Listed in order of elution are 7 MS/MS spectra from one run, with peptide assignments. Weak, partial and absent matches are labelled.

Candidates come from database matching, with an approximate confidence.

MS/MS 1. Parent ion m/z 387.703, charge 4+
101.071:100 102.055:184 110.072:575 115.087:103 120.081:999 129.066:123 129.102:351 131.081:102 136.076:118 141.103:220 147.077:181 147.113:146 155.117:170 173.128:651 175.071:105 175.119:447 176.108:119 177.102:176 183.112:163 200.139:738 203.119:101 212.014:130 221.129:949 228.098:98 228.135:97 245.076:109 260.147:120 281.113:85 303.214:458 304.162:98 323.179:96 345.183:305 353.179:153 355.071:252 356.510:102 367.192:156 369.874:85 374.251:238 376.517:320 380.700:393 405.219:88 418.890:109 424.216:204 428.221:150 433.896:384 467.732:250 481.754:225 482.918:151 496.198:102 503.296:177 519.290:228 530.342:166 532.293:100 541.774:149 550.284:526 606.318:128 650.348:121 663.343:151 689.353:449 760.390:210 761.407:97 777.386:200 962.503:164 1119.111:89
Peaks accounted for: {"y1 +R": 175.119, "y2 +K": 303.214, "y4 +SE": 519.290, "y4^2": 260.147, "y5 +S": 606.318, "y6 +G": 663.343, "y7 +N": 777.386, "y8 +K[Carbamidomethyl]": 962.503, "y8^2": 481.754, "y9^2 +H": 550.284, "y9^3": 367.192, "y11^2 +SL": 650.348, "y11^3": 433.896, "y12^3 +F": 482.918, "y9-NH3^2": 541.774, "a2": 221.129, "int SS-CO": 147.077, "int SS": 175.071, "immonium E": 102.055, "immonium H": 110.072, "immonium F": 120.081}
Interpretation: TFSLHK[Carbamidomethyl]NGSSEKR
Probability correct: 90%
Alternative assignments: n/a

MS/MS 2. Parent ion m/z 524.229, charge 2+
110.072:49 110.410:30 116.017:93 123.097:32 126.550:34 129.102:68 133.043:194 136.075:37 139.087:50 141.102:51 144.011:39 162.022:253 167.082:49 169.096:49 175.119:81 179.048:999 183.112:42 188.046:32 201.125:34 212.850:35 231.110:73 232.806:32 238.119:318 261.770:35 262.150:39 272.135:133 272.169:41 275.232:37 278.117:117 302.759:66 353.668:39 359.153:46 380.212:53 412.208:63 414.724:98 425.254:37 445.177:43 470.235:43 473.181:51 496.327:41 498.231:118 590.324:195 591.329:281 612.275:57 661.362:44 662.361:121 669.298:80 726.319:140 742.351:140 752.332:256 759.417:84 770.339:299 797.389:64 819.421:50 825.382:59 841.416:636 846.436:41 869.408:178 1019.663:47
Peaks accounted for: {"y1 +C[Carbamidomethyl]": 179.048, "y2 +V": 278.117, "b2 +[Formyl]-SR": 272.135, "b4 +PE": 498.231, "b5 +N": 612.275, "b6 +G": 669.298, "b7 +T": 770.339, "b8 +V": 869.408, "b7-H2O": 752.332, "a4": 470.235, "a7": 742.351, "a8": 841.416, "immonium C(cam)": 133.043}
Interpretation: [Formyl]-SRPENGTVC[Carbamidomethyl]
Probability correct: 60%
Alternative assignments: S[Formyl]RPENGTVC[Carbamidomethyl] (confidence 20%); something unlisted (confidence 20%)

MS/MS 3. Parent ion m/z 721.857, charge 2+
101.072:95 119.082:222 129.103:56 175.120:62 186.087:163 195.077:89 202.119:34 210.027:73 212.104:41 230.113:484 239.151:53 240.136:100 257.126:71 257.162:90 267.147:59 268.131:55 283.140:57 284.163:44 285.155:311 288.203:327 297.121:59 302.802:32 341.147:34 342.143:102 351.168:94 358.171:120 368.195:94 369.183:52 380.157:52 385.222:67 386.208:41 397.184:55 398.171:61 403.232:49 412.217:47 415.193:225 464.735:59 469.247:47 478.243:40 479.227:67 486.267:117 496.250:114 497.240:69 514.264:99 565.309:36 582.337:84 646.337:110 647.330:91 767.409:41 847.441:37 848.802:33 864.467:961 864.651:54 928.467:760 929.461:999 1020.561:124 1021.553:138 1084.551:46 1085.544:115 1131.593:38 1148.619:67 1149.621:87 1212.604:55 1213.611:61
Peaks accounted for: {"y1 +R": 175.120, "y2 +L": 288.203, "y3 +N[Deamidated]": 403.232, "y5 +PM[Oxidation]": 647.330, "y8 +PGQ": 929.461, "y10 +GV": 1085.544, "y11 +Q": 1213.611, "b2 +TQ": 230.113, "b3 +Q": 358.171, "b4 +G": 415.193, "b5 +V": 514.264, "y3-H2O": 385.222, "y3-NH3": 386.208, "y10-CH4SO": 1021.553, "b2-H2O": 212.104, "b3-NH3": 341.147, "b4-H2O": 397.184, "b4-NH3": 398.171, "b5-H2O": 496.250, "b5-NH3": 497.240, "a2": 202.119, "a5": 486.267, "int PGQ": 283.140, "int QGV": 285.155, "immonium Q": 101.072}
Interpretation: TQQGVPGQPM[Oxidation]N[Deamidated]LR
Probability correct: 70%
Alternative assignments: TQQGVP[Oxidation]GQPMN[Deamidated]LR (confidence 15%); TQQGVPGQ[Deamidated]PM[Oxidation]NLR (confidence 10%); TQQGVPGQP[Oxidation]MN[Deamidated]LR (confidence 5%)

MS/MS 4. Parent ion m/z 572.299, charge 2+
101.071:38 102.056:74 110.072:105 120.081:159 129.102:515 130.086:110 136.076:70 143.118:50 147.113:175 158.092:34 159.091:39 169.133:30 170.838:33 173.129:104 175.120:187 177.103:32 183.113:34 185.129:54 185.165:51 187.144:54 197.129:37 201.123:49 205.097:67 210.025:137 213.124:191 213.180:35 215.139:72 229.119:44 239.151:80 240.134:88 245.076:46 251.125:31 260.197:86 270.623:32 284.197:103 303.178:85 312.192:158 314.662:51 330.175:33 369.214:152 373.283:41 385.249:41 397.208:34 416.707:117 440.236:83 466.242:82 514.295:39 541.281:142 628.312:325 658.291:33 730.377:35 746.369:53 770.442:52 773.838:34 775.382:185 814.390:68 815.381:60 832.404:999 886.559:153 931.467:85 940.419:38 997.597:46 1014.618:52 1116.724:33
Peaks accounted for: {"y1 +R": 175.120, "y2 +Q": 303.178, "y3 +H": 440.236, "y4 +T": 541.281, "y5 +S": 628.312, "y5^2": 314.662, "y6 +F": 775.382, "y7 +G": 832.404, "y7^2": 416.707, "y8 +V": 931.467, "y8^2": 466.242, "b2 +[Formyl]-LA": 213.124, "b3 +V": 312.192, "b4 +G": 369.214, "y1-NH3": 158.092, "y7-H2O": 814.390, "y7-NH3": 815.381, "a2": 185.129, "a3": 284.197, "int GF-CO": 177.103, "int GF": 205.097, "immonium Q": 101.071, "immonium H": 110.072, "immonium F": 120.081}
Interpretation: [Formyl]-LAVGFSTHQR
Probability correct: 90%
Alternative assignments: n/a

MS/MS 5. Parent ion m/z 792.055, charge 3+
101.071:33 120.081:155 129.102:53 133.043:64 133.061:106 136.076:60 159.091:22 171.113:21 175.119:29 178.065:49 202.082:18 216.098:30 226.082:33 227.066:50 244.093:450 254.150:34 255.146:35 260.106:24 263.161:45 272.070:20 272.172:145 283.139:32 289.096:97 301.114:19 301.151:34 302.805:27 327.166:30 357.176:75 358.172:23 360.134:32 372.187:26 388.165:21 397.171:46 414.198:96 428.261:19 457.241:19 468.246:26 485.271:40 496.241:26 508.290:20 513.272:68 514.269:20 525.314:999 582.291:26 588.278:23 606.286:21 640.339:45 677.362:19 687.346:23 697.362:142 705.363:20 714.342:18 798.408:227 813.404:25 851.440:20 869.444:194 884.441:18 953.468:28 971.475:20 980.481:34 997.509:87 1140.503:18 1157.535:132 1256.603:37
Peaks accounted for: {"y1 +R": 175.119, "y2 +P": 272.172, "y3 +K[Formyl]": 428.261, "y4 +P": 525.314, "y4^2": 263.161, "y5 +D": 640.339, "y6 +G": 697.362, "y7 +T": 798.408, "y8 +A": 869.444, "y9 +Q": 997.509, "y10 +C[Carbamidomethyl]": 1157.535, "y11 +V": 1256.603, "b2 +DQ": 244.093, "b3 +I": 357.176, "b4 +G": 414.198, "b8": 714.342, "b9 +V": 813.404, "b10 +A": 884.441, "b11 +S": 971.475, "y2-NH3": 255.146, "y4-NH3": 508.290, "y8-H2O": 851.440, "y9-NH3": 980.481, "y10-NH3": 1140.503, "b2-H2O": 226.082, "b2-NH3": 227.066, "b4-NH3": 397.171, "b5-NH3": 496.241, "b6-H2O": 582.291, "b11-H2O": 953.468, "a2": 216.098, "int IG": 171.113, "int SGG": 202.082, "int PK[Formyl]": 254.150, "int VC[Carbamidomethyl]": 260.106, "int QAT-H2O": 283.139, "int C[Carbamidomethyl]Q": 289.096, "int QAT": 301.151, "int QATG": 358.172, "int C[Carbamidomethyl]QA": 360.134, "int VC[Carbamidomethyl]Q": 388.165, "immonium Q": 101.071, "immonium F": 120.081, "immonium C(cam)": 133.043}
Interpretation: DQIGVSGGVASFVC[Carbamidomethyl]QATGDPK[Formyl]PR
Probability correct: 90%
Alternative assignments: n/a

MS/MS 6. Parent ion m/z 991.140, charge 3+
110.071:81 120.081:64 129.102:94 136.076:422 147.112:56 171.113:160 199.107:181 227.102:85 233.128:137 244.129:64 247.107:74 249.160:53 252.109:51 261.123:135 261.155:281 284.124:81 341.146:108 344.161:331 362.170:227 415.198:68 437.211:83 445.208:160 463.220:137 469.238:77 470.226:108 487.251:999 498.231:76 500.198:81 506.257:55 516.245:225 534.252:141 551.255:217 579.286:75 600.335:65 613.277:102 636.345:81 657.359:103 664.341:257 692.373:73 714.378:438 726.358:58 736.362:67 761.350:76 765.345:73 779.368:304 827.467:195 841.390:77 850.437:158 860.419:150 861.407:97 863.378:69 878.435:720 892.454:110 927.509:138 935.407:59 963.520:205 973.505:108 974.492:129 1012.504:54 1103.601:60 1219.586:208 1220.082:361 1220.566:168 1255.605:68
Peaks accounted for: {"y1 +K": 147.112, "y2 +N": 261.155, "y4 +PE": 487.251, "y4^2": 244.129, "y5 +L": 600.335, "y6 +G": 657.359, "y7 +G": 714.378, "y8 +L": 827.467, "y10 +LY": 1103.601, "y22^2": 1219.586, "b2 +TP": 199.107, "b3 +Y": 362.170, "b4 +T": 463.220, "b5 +A": 534.252, "y1-H2O": 129.102, "y4-H2O": 469.238, "y4-NH3": 470.226, "y9-NH3": 973.505, "b3-H2O": 344.161, "b4-H2O": 445.208, "b5-H2O": 516.245, "a2": 171.113, "a5": 506.257, "int PE": 227.102, "int PY-CO": 233.128, "int PY": 261.123, "int PGE": 284.124, "int PEN": 341.146, "int PGESE": 500.198, "immonium Y": 136.076, "y22^2 13C": 1220.082}
Interpretation: TPYTAPGESEILDLDDELYLGGLPENK, carrying a sodium ion in place of a proton (+21.982 Da) at an undetermined site
Probability correct: 40%
Alternative assignments: something unlisted (confidence 60%)

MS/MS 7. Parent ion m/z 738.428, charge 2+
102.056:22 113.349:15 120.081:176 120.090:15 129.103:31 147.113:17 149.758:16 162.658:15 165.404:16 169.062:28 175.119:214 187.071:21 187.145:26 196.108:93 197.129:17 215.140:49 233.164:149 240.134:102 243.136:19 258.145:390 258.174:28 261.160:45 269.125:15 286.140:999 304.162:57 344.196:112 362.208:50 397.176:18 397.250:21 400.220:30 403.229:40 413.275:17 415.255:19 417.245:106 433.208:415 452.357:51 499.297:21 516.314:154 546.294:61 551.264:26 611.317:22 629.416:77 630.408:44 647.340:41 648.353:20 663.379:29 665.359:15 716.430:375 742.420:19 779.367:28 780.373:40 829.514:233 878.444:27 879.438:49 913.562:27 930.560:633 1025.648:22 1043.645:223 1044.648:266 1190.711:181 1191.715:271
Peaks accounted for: {"y1 +R": 175.119, "y2 +E": 304.162, "y3 +L": 417.245, "y4 +V": 516.314, "y6 +SI": 716.430, "y7 +L": 829.514, "y8 +T": 930.560, "y9 +I": 1043.645, "y10 +F": 1190.711, "b2 +[Formyl]-TG": 187.071, "b3 +V": 286.140, "b4 +F": 433.208, "b5 +I": 546.294, "b6 +T": 647.340, "y3-NH3": 400.220, "b2-H2O": 169.062, "b7-H2O": 742.420, "a1": 102.056, "a3": 258.145, "int IT-CO": 187.145, "int IT-H2O": 197.129, "int IT": 215.140, "int FI-CO": 233.164, "int LE": 243.136, "int FI": 261.160, "int FIT-H2O": 344.196, "int FIT": 362.208, "int LSIV": 413.275, "int ITLS": 415.255, "immonium F": 120.081, "y9 13C": 1044.648}
Interpretation: [Formyl]-TGVFITLSIVLER
Probability correct: 90%
Alternative assignments: n/a

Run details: Organisms in this study: Mus musculus and Rattus norvegicus. Proteolysis was carried out with trypsin.